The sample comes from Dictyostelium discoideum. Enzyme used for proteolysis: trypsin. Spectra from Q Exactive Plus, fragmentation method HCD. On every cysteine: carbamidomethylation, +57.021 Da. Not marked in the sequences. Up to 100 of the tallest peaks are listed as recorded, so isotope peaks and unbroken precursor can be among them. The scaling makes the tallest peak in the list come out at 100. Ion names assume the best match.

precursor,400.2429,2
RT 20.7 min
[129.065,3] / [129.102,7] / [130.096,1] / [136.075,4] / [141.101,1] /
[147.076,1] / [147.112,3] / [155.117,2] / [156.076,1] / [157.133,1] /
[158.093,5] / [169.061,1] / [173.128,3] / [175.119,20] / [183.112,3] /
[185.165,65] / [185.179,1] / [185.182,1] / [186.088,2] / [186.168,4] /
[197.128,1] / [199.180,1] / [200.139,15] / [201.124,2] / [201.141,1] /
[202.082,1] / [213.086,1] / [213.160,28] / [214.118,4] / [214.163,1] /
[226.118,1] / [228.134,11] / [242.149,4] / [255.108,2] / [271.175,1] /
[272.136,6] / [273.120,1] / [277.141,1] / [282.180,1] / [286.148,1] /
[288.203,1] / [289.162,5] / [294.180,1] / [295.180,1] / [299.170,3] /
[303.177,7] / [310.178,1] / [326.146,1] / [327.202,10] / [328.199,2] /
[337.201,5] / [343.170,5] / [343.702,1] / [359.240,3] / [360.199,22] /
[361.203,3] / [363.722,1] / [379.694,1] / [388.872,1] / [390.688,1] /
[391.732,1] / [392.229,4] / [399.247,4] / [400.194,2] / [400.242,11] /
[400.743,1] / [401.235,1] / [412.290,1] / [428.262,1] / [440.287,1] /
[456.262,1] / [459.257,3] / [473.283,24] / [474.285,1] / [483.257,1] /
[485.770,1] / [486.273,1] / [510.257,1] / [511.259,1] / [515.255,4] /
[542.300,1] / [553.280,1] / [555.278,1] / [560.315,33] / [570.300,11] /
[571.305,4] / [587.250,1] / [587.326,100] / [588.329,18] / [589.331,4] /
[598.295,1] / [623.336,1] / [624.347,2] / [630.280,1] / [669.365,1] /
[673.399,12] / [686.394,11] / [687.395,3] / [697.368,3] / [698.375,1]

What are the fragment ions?
175.119 [y1+] | 289.162 [y2+] | 360.199 [y3+] | 473.283 [y4+] | 587.326 [y5+] | 686.394 [y6+] | 343.702 [y6++] | 213.160 [b2+] | 327.202 [b3+] | 440.287 [b4+] | 158.093 [y1-NH3+] | 272.136 [y2-NH3+] | 343.170 [y3-NH3+] | 570.300 [y5-NH3+] | 669.365 [y6-NH3+] | 310.178 [b3-NH3+] | 185.165 [a2+] | 412.290 [a4+] | 391.732 [precursor-NH3++] | 400.242 [precursor++] | 186.088 [int. AN] | 200.139 [int. NI-CO] | 214.118 [int. VN] | 228.134 [int. NI] | 299.170 [int. NIA] | 201.141 [int. NI-CO isotope] | 214.163 [b2+ isotope] | 361.203 [y3+ isotope] | 400.743 [precursor++ isotope] | 474.285 [y4+ isotope] | 571.305 [y5-NH3+ isotope] | 588.329 [y5+ isotope] | 589.331 [y5+ 2nd isotope] | 687.395 [y6+ isotope]

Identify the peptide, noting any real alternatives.
LVNIANR (very high, 99%)

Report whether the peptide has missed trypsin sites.
Zero missed sites.

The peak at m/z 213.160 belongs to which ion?
What appears at m/z 213.160 is b2+, namely the first 2 residues (LV), charge 1+.